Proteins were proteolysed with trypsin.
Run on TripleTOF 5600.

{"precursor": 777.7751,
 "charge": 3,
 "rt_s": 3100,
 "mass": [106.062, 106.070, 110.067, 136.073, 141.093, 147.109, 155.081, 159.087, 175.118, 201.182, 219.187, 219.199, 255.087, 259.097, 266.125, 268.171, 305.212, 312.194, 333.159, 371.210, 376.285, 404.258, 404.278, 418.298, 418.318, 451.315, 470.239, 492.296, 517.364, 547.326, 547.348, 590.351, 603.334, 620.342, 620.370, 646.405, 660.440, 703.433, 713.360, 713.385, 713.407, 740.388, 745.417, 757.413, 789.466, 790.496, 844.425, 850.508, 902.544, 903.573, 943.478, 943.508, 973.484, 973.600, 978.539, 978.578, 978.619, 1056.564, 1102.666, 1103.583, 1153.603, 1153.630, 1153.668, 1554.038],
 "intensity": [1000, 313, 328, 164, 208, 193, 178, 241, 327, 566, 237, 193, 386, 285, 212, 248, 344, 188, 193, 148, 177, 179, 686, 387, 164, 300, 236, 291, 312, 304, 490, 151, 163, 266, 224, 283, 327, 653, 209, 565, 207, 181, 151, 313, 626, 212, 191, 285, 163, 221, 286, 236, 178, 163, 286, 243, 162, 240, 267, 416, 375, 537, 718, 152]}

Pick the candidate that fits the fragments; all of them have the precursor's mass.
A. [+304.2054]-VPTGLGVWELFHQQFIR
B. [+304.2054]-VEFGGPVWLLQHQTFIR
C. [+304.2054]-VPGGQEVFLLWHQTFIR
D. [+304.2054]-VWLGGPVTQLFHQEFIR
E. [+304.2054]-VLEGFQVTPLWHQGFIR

Candidate E. How many b and y ions match? 2 for A, 2 for B, 2 for C, 4 for D and 13 for E.

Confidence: 0.99
Fragment assignments: 175.12 [y1+], 305.21 [whole tag], 376.29 [a1+], 404.28 [b1+], 492.30 [y4+], 517.36 [b2+], 603.33 [y5-NH3+], 620.34 [y5+], 646.41 [b3+], 703.43 [b4+], 740.39 [y6-NH3+], 757.41 [y6+], 850.51 [b5+], 943.48 [y7+], 978.54 [b6+], 1056.56 [y8+], 1153.63 [y9+]